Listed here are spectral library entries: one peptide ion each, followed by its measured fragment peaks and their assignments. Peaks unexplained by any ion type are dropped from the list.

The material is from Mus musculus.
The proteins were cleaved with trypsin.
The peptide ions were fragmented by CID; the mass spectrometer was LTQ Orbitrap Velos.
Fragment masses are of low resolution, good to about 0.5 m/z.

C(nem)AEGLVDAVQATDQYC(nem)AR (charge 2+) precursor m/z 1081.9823
599.1 30 b5
637.2 21 y4
698.3 30 b6
880.5 32 y6
884.3 41 b8
981.5 19 y7
983.5 39 b9
1052.4 42 y8
1053.4 23 y8 iso1
1073.1 16 prec-H2O(2+)
1180.4 100 y9
1181.4 59 y9 iso1
1182.5 60 b11
1183.4 16 b11 iso1
1279.5 33 y10
1283.6 25 b12
1350.6 15 y11
1465.5 29 y12
1466.5 12 y12 iso1
Assignment confidence: very strong

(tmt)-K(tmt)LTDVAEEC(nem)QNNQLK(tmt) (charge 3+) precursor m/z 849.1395
376.3 46 y1
459.1 100 b4(2+)
489.4 37 y2
508.6 20 b5(2+)
543.8 28 b6(2+)
608.6 49 b7(2+)
617.6 14 y3
673.1 54 b8(2+)
731.4 20 y4
787.1 55 b9(2+)
806.5 22 y11-H2O(2+)
908.2 47 b11(2+)
916.6 18 b4
965.3 43 b12(2+)
973.7 28 y6
974.6 19 y6 iso1
1015.7 16 b5
1029.0 30 b13(2+)
1085.9 76 b14(2+)
1201.5 13 y7
Assignment confidence: very strong